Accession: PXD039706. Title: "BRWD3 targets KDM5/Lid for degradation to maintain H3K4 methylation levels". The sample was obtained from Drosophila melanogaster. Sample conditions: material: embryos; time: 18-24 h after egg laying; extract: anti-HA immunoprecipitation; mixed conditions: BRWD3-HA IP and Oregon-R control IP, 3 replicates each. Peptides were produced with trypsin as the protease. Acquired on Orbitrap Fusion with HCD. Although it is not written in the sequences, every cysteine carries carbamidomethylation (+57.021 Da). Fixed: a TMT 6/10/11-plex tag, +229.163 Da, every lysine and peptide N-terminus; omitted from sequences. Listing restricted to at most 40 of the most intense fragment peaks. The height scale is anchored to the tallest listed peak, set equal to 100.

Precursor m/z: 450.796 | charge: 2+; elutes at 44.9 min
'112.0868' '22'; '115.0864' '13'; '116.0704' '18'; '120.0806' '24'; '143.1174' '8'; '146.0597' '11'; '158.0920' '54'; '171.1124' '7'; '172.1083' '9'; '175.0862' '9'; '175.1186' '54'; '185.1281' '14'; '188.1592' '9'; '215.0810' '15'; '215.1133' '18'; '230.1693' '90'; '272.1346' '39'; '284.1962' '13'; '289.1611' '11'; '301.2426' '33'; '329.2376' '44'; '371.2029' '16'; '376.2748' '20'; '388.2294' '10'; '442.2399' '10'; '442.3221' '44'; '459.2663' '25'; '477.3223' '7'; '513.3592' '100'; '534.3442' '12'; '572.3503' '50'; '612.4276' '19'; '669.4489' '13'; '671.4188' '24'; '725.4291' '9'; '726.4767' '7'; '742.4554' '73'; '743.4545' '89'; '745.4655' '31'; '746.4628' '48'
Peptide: VILGGGR, weak / VLIGGGR, weak
Observed mass: 899.577 Da
Fragment matches (top candidate): 112.0868 [Imm-R-NH3], 158.0920 [y1-NH3+], 175.1186 [y1+], 215.1133 [y2-NH3+], 230.1693 [whole tag], 272.1346 [y3-NH3+], 284.1962 [int. ILG], 289.1611 [y3+], 301.2426 [a1+], 329.2376 [b1+], 442.2399 [y5-NH3+], 442.3221 [b2+], 459.2663 [y5+], 572.3503 [y6+], 612.4276 [b4+], 669.4489 [b5+], 726.4767 [b6+]